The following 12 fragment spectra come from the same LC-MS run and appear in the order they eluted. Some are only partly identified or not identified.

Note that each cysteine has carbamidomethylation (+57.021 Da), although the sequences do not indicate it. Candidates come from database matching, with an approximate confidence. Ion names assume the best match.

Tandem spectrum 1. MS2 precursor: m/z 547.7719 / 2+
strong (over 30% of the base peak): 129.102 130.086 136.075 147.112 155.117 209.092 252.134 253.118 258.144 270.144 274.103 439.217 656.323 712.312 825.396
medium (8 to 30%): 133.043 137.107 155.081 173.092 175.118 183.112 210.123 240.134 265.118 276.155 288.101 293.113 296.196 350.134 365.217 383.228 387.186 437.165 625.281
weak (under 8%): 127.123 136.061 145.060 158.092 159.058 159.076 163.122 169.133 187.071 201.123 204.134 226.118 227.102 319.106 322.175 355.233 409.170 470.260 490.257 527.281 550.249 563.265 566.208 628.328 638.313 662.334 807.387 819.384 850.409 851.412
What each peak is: y1 +K at 147.112, y2 +E at 276.155, y3 +Y at 439.217, y5 +GE at 625.281, y6 +S at 712.312, y7 +L at 825.396, b2 +(+26.02)-DK at 270.144, b3 +L at 383.228, b4 +S at 470.260, b5 +G at 527.281, b6 +E at 656.323, b7 +Y at 819.384, y1-H2O at 129.102, y1-NH3 at 130.086, y2-H2O at 258.144, y4-H2O at 550.249, y7-H2O at 807.387, b2-H2O at 252.134, b2-NH3 at 253.118, b3-H2O at 365.217, b6-H2O at 638.313, a3 at 355.233, a6 at 628.328, internal SG at 145.060, internal GE-CO at 159.076, internal LS-H2O at 183.112, internal GE at 187.071, internal LS at 201.123, internal EY-CO at 265.118, internal SGE at 274.103, internal EY at 293.113, internal GEY at 350.134, internal LSGE at 387.186, internal SGEY at 437.165, Y immonium at 136.075
Potential peptides:
1. (+26.02)-DKLSGEYEK: 0.85
Intensity explained: 73% | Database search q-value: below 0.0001

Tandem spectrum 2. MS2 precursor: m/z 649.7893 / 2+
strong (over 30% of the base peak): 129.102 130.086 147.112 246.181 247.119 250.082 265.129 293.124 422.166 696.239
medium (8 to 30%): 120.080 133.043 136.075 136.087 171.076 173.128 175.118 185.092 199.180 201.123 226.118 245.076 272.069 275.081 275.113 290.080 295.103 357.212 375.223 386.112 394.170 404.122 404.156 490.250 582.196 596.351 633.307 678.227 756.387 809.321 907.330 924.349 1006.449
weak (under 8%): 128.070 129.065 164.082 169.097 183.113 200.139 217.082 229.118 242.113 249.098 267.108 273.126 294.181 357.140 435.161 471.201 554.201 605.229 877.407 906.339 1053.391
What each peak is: y1 +K at 147.112, y2 +V at 246.181, y3 +E at 375.223, y4 +D at 490.250, y7 +CNI at 877.407, y8 +E at 1006.449, b2 +(+26.02)-EH at 293.124, b3 +E at 422.166, b4 +C at 582.196, b5 +N at 696.239, b6 +I at 809.321, b7 +D at 924.349, b8 +E at 1053.391, y1-H2O at 129.102, y1-NH3 at 130.086, y3-H2O at 357.212, b2-H2O at 275.113, b3-H2O at 404.156, b5-H2O at 678.227, b7-H2O at 906.339, b7-NH3 at 907.330, a1 at 128.070, a2 at 265.129, a3 at 394.170, a4 at 554.201, internal ID-CO at 201.123, internal DE-CO at 217.082, internal ID at 229.118, internal DE at 245.076, internal HE-H2O at 249.098, internal HE at 267.108, internal EC-H2O at 272.069, internal CN at 275.081, internal EC at 290.080, internal ECN-H2O at 386.112, internal ECN at 404.122, C(cam) immonium at 133.043
Potential peptides:
1. (+26.02)-EHECNIDEVK: 0.85
Intensity explained: 72% | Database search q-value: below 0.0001

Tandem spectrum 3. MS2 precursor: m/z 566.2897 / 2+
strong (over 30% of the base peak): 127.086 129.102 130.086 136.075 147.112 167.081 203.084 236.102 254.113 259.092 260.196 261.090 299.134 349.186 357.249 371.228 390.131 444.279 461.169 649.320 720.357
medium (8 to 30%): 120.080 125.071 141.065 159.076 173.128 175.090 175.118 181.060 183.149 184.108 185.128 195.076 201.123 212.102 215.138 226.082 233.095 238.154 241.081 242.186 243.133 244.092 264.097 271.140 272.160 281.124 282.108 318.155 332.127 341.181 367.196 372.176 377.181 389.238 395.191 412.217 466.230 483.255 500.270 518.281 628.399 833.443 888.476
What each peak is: y1 +K at 147.112, y2 +L at 260.196, y3 +E at 389.238, y4 +E at 518.281, y5 +M at 649.320, y6 +A at 720.357, y7 +L at 833.443, b2 +(+26.02)-QG at 212.102, b3 +S at 299.134, b4 +L at 412.217, b5 +A at 483.255, y1-H2O at 129.102, y1-NH3 at 130.086, y2-H2O at 242.186, y3-H2O at 371.228, y4-H2O at 500.270, b2-NH3 at 195.076, b3-H2O at 281.124, b3-NH3 at 282.108, b4-NH3 at 395.191, b5-NH3 at 466.230, a1 at 127.086, a2 at 184.108, a3 at 271.140, internal SL-CO at 173.128, internal AM-CO at 175.090, internal LA at 185.128, internal SL at 201.123, internal AM at 203.084, internal EL-CO at 215.138, internal ME-CO at 233.095, internal EE-H2O at 241.081, internal EL at 243.133, internal EE at 259.092, internal ME at 261.090, internal SLA at 272.160, internal AME at 332.127, internal EEL at 372.176, internal MEE at 390.131, internal AMEE at 461.169
Potential peptides:
1. (+26.02)-QGSLAMEELK: 0.85
Intensity explained: 71% | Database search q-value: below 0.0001

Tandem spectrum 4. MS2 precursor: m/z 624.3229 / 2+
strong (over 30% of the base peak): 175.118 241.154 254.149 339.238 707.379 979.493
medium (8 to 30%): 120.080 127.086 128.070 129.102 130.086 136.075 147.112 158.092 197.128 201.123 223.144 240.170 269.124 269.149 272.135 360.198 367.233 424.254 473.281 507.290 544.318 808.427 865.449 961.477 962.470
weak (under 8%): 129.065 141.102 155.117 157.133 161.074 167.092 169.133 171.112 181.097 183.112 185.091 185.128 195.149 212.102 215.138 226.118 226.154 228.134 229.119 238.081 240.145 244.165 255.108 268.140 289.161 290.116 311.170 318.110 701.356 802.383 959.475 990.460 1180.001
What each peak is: y1 +R at 175.118, y3 +GG at 289.161, y4 +A at 360.198, y5 +I at 473.281, y6 +A at 544.318, y7 +Y at 707.379, y8 +T at 808.427, y9 +G at 865.449, y10 +N at 979.493, b2 +(+26.02)-EL at 269.149, b9 at 959.475, y1-NH3 at 158.092, y3-NH3 at 272.135, y10-H2O at 961.477, y10-NH3 at 962.470, a1 at 128.070, a2 at 241.154, internal AG at 129.065, internal AI-CO at 157.133, internal AI at 185.128, internal LN at 228.134, Y immonium at 136.075
Potential peptides:
1. (+26.02)-ELNGTYAIAGGR: 0.85
Intensity explained: 51% | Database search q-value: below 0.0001

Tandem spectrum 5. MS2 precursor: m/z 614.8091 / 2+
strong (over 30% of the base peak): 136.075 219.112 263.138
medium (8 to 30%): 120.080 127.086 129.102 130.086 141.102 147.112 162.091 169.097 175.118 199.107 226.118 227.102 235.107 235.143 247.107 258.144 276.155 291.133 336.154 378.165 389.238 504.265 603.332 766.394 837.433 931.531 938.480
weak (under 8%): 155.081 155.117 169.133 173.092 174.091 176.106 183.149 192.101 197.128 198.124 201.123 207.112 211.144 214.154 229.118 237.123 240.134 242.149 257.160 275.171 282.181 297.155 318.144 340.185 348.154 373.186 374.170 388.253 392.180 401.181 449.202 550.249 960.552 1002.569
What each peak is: y1 +K at 147.112, y2 +E at 276.155, y3 +L at 389.238, y4 +D at 504.265, y5 +V at 603.332, y6 +Y at 766.394, y7 +A at 837.433, y8 +T at 938.480, b2 +(+26.02)-TY at 291.133, b3 +T at 392.180, y1-H2O at 129.102, y1-NH3 at 130.086, y2-H2O at 258.144, b3-H2O at 374.170, a2 at 263.138, internal TA-H2O at 155.081, internal TA at 173.092, internal DL-CO at 201.123, internal AY-CO at 207.112, internal DL at 229.118, internal AY at 235.107, internal YTA-H2O at 318.144, internal YTA at 336.154, internal YVD at 378.165, internal AYVD at 449.202, Y immonium at 136.075
Potential peptides:
1. (+26.02)-TYTAYVDLEK: 0.85
Intensity explained: 56% | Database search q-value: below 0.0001

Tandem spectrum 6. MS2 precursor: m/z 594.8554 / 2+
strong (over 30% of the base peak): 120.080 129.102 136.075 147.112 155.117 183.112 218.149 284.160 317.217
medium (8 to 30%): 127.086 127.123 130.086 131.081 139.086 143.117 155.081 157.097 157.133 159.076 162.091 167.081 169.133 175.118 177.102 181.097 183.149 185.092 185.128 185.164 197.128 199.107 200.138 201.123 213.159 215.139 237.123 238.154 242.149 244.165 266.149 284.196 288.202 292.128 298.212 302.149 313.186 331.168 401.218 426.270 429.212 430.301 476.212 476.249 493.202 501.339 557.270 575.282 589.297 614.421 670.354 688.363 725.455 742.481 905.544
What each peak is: y1 +K at 147.112, y2 +A at 218.149, y3 +V at 317.217, y4 +I at 430.301, y5 +A at 501.339, y6 +L at 614.421, y7 +Q at 742.481, y8 +Y at 905.544, b2 +(+26.02)-VG at 183.112, b3 +T at 284.160, b5 +YQ at 575.282, b6 +L at 688.363, y1-H2O at 129.102, y1-NH3 at 130.086, y2-H2O at 200.138, y2-NH3 at 201.123, y7-NH3 at 725.455, b3-H2O at 266.149, b4-H2O at 429.212, b5-H2O at 557.270, b6-H2O at 670.354, a2 at 155.117, internal GT-CO at 131.081, internal LA-CO at 157.133, internal GT at 159.076, internal LA at 185.128, internal IV-CO at 185.164, internal IV at 213.159, internal QL at 242.149, internal AIV at 284.196, internal YQ at 292.128, internal LAI at 298.212, internal QLA at 313.186, internal QLAI at 426.270, internal YQLA at 476.249, Y immonium at 136.075
Potential peptides:
1. (+26.02)-VGTYQLAIVAK: 0.90
Intensity explained: 71% | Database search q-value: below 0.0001

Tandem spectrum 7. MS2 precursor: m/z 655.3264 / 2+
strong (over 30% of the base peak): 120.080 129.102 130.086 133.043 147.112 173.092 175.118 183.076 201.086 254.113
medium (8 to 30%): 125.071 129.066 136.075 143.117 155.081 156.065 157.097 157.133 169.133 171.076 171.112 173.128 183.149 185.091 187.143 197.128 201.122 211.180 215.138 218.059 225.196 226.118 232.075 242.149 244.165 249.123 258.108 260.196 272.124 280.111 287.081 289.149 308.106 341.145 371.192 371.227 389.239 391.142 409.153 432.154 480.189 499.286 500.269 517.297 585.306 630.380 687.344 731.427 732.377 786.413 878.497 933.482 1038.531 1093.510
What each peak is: y1 +K at 147.112, y2 +L at 260.196, y3 +E at 389.239, y4 +Q at 517.297, y5 +L at 630.380, y6 +T at 731.427, y7 +F at 878.497, y8 +C at 1038.531, b2 +(+26.02)-SS at 201.086, b3 +A at 272.124, b4 +C at 432.154, y1-H2O at 129.102, y1-NH3 at 130.086, y3-H2O at 371.227, y4-H2O at 499.286, y4-NH3 at 500.269, b2-H2O at 183.076, b3-H2O at 254.113, a2 at 173.092, internal TL-CO at 187.143, internal TL-H2O at 197.128, internal TL at 215.138, internal AC at 232.075, internal LQ at 242.149, internal FT at 249.123, internal QE at 258.108, internal CF-CO at 280.111, internal CF at 308.106, internal LQE at 371.192, internal CFT-H2O at 391.142, internal CFT at 409.153, internal ACFT at 480.189, F immonium at 120.080, C(cam) immonium at 133.043
Potential peptides:
1. (+26.02)-SSACFTLQELK: 0.90
Intensity explained: 68% | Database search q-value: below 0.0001

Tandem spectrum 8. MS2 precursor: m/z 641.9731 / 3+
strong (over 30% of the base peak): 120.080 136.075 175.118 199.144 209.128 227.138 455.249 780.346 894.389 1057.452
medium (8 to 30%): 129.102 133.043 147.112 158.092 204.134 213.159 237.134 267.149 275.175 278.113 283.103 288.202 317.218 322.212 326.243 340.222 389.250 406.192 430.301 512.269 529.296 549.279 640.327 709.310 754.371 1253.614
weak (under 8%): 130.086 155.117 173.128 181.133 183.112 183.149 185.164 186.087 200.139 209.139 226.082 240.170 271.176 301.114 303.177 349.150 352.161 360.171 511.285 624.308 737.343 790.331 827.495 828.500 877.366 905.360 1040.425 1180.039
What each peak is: y1 +R at 175.118, y2 +L at 288.202, y3 +T at 389.250, y4 +C at 549.279, y5 +C at 709.310, y6 +A at 780.346, y7 +N at 894.389, y8 +Y at 1057.452, b2 +(+26.02)-LS at 227.138, b3 +L at 340.222, b4 +D at 455.249, b5 +G at 512.269, b6 +Q at 640.327, b7 +N at 754.371, y1-NH3 at 158.092, y2-NH3 at 271.176, y7-NH3 at 877.366, y8-NH3 at 1040.425, b2-H2O at 209.128, b3-H2O at 322.212, b7-NH3 at 737.343, a2 at 199.144, internal GQ at 186.087, internal YN at 278.113, internal DGQ at 301.114, internal YNA at 349.150, C(cam) immonium at 133.043, Y immonium at 136.075
Potential peptides:
1. (+26.02)-LSLDGQNIYNACCTLR: 0.90
Intensity explained: 65% | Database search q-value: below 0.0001

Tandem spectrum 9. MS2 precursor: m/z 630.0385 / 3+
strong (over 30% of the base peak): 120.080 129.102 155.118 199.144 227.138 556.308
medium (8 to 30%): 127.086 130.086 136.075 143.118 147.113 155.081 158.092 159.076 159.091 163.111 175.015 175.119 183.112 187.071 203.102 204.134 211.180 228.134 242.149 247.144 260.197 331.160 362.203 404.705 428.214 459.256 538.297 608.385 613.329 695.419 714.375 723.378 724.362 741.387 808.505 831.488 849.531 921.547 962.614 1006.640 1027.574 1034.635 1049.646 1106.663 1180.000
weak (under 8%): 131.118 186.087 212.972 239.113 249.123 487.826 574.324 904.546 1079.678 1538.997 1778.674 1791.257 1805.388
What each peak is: y1 +K at 147.113, y2 +G at 204.134, y4 +GT at 362.203, y5 +P at 459.256, y6 +P at 556.308, y7 +G at 613.329, y8 +Q at 741.387, y16^2+ at 831.488, b2 +(+26.02)-TV at 227.138, b8 at 921.547, b9 +L at 1034.635, y1-H2O at 129.102, y1-NH3 at 130.086, y6-H2O at 538.297, y8-H2O at 723.378, y8-NH3 at 724.362, a2 at 199.144, a9 at 1006.640
Potential peptides:
1. (+26.02)-TVLQRPLSLIQGPPGTGK: 0.85
Intensity explained: 44% | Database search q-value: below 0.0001

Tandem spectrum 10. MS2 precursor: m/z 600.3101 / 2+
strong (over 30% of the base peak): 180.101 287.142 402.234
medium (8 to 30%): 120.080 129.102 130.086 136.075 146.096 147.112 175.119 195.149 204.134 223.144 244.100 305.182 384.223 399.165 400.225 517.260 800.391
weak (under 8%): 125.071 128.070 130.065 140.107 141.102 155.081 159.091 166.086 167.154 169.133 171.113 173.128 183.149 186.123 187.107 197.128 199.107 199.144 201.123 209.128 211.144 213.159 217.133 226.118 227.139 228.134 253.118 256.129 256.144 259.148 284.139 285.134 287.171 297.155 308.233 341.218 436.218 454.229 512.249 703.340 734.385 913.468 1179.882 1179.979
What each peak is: y1 +K at 147.112, y2 +G at 204.134, y3 +T at 305.182, y4 +P at 402.234, y5 +D at 517.260, y6 +W at 703.340, y7 +P at 800.391, y8 +L at 913.468, b1 +(+26.02)-I at 140.107, b2 +M(+15.99) at 287.142, b3 +L at 400.225, y1-H2O at 129.102, y1-NH3 at 130.086, y2-H2O at 186.123, y2-NH3 at 187.107, y3-H2O at 287.171, y4-H2O at 384.223, b2-CH4SO at 223.144, b6-CH4SO at 734.385, a2 at 259.148, internal PTG at 256.129, internal PWD at 399.165, internal LPWD at 512.249, W immonium at 159.091
Potential peptides:
1. (+26.02)-IM(+15.99)LPWDPTGK: 0.90
Intensity explained: 49% | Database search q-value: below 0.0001

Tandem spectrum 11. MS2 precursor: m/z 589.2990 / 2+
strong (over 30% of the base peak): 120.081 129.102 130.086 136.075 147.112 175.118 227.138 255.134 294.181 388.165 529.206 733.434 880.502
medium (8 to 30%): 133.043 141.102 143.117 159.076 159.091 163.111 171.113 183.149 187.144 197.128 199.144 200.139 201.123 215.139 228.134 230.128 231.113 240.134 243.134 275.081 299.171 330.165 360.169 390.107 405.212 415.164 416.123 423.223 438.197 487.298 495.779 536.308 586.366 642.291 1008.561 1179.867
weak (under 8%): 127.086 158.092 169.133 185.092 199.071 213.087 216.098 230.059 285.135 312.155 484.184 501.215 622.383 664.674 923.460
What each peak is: y1 +K at 147.112, y2 +F at 294.181, y3 +E at 423.223, y4 +L at 536.308, y7 +CNL at 923.460, b2 +(+26.02)-ID at 255.134, b3 +C at 415.164, b4 +N at 529.206, b5 +L at 642.291, y1-H2O at 129.102, y1-NH3 at 130.086, y3-H2O at 405.212, a2 at 227.138, a4 at 501.215, internal CNL at 388.165, internal DCN at 390.107, F immonium at 120.081, C(cam) immonium at 133.043
Potential peptides:
1. (+26.02)-IDCNLLEFK: 0.90
Intensity explained: 48% | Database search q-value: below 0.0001

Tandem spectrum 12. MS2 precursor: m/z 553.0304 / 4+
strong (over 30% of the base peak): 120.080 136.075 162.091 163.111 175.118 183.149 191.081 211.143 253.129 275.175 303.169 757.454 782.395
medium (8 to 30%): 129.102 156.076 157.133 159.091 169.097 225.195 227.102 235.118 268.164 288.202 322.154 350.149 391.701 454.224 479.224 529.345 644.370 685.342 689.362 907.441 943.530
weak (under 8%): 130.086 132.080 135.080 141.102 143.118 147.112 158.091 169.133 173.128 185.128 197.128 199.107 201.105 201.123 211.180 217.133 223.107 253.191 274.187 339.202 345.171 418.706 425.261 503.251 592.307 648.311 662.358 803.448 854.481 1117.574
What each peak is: -
Potential peptides: not identified

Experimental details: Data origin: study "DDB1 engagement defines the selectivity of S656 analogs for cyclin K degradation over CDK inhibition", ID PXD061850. The analysed material came from Homo sapiens. Sample conditions: strain: OCI-AML5; material: cells. Proteins were subjected to digestion with trypsin. Fragmentation was carried out by HCD, with Q Exactive HF as the instrument.